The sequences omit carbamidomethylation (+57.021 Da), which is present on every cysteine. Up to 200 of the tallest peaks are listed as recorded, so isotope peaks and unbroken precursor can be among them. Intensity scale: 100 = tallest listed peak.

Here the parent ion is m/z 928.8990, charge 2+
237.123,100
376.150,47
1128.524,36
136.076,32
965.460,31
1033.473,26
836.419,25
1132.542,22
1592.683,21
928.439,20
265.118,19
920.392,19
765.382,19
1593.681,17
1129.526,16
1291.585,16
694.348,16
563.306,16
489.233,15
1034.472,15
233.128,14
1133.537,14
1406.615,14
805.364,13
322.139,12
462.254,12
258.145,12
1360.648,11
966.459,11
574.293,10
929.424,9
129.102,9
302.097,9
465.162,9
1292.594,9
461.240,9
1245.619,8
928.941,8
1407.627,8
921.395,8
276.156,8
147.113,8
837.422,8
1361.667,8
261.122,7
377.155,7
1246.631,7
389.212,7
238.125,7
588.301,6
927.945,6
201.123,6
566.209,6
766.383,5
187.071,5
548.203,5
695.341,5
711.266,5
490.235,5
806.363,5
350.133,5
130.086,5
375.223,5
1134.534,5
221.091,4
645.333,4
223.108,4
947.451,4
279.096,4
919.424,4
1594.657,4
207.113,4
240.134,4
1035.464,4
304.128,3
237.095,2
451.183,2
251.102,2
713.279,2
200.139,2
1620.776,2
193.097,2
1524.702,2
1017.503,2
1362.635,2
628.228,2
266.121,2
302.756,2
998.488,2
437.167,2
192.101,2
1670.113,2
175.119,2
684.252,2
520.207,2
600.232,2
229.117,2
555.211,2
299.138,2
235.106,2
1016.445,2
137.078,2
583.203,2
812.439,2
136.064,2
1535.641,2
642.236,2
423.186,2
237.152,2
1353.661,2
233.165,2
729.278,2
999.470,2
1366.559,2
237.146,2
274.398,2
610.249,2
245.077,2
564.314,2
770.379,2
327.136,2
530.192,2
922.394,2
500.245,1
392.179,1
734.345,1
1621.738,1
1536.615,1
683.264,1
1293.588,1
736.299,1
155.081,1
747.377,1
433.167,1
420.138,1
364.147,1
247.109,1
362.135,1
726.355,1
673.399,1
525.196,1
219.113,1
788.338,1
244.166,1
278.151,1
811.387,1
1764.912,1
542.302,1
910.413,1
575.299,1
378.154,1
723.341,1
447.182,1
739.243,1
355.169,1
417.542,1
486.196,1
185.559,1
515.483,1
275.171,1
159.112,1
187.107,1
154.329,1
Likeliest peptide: TYGEDYYEAAMTSVEK (99%)
Modifications: none
Precursor error: +0.7 ppm
Bonds covered: 14 of 15
Measured neutral mass: 1855.783 Da
Residues whose order the peaks leave open: T1-Y2
Fragment ions: 129.10 [y1-H2O]; 130.09 [y1-NH3]; 136.08 [imm Y]; 137.08 [imm Y M+1]; 147.11 [y1]; 159.11 [internal SV-CO]; 187.07 [internal GE]; 187.11 [internal SV]; 193.10 [internal YG-CO]; 201.12 [internal VE-CO]; 221.09 [internal YG]; 229.12 [internal VE]; 237.12 [a2]; 238.13 [a2 M+1]; 245.08 [internal ED]; 247.11 [b2-H2O]; 251.10 [internal DY-CO]; 258.15 [y2-H2O]; 265.12 [b2]; 266.12 [b2 M+1]; 276.16 [y2]; 279.10 [internal DY]; 299.14 [internal YY-CO]; 302.10 [internal GED]; 304.13 [b3-H2O]; 322.14 [b3]; 327.14 [internal YY]; 350.13 [internal YGE]; 375.22 [y3]; 423.19 [a4]; 433.17 [b4-H2O]; 451.18 [b4]; 462.25 [y4]; 465.16 [internal YGED]; 548.20 [b5-H2O]; 563.31 [y5]; 564.31 [y5 M+1]; 566.21 [b5]; 694.35 [y6]; 711.27 [b6-H2O]; 729.28 [b6]; 747.38 [y7-H2O]; 765.38 [y7]; 766.38 [y7 M+1]; 788.34 [y14-NH3(2+)]; 836.42 [y8]; 837.42 [y8 M+1]; 920.39 [p-NH3(2+)]; 947.45 [y9-H2O]; 965.46 [y9]; 966.46 [y9 M+1]; 1128.52 [y10]; 1129.53 [y10 M+1]; 1291.59 [y11]; 1292.59 [y11 M+1]; 1293.59 [y11 M+2]; 1406.62 [y12]; 1407.63 [y12 M+1]; 1535.64 [y13]; 1592.68 [y14]; 1593.68 [y14 M+1]

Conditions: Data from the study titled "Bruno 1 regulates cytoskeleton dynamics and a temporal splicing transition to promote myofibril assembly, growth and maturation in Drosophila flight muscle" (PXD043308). The biological material was derived from Drosophila melanogaster. The study examines how the CELF family RNA-binding protein Bruno 1 (Bru1) controls myofibril assembly, growth and maturation and a developmental splicing transition in Drosophila indirect flight muscle. Whole-proteome label-free mass spectrometry compared control (w1118) and bru1 mutant (bru1M2) flight muscle at 72 h after puparium formation and in 1-day adults, with 4 biological replicates per genotype, alongside mRNA-Seq. Sample details: material: flight muscle. Digested with trypsin. Instrument used: Q Exactive HF. Fragmentation used: HCD.